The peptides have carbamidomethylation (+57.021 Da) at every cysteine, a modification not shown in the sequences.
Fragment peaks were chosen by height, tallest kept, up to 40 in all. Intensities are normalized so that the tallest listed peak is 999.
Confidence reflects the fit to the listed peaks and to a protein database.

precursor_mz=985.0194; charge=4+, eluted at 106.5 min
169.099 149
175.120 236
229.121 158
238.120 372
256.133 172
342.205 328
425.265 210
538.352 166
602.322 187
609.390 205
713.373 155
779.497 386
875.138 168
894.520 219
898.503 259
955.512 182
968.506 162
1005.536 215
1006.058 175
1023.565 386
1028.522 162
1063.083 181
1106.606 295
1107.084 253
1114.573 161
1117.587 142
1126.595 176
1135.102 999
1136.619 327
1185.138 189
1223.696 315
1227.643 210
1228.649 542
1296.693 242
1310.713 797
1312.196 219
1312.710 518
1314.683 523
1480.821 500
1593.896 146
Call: LDLLEEKEGSLSPASVGSDTLSDLGISSLQ(deam)DGLALHIR, 0.99
Formula: C169H282N44O63
Calculated monoisotopic mass: 3936.0215 Da
Precursor mass error: +6.8 ppm
Explained intensity: 75%
Protein: Acetyl-CoA carboxylase 1 (ACACA, Q13085)
Neutral mass: 3936.048 Da
Peak labels:
mz,ion
169.099,int PA
175.120,y1+
229.121,b2+
238.120,int SPA-H2O
256.133,int SPA
342.205,b3+
425.265,y3+
538.352,y4+
609.390,y5+
713.373,b6+
779.497,y7+
875.138,y26+++
894.520,y8+
898.503,y17++
1005.536,y19++
1023.565,y9+
1063.083,y20++
1106.606,y21++
1114.573,b10+
1126.595,y22-NH3++
1135.102,y22++
1223.696,y11+
1227.643,b11+
1296.693,b12-H2O+
1310.713,y12+
1312.196,y26++
1314.683,b12+
1480.821,y14+
1593.896,y15+

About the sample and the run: Organism(s): Homo sapiens. The sample: material: RNA pull-down eluate; treatment: bait: biotinylated sense HILPS RNA. The proteins underwent trypsin digestion. The instrument in this experiment was Q Exactive; ions were fragmented by HCD.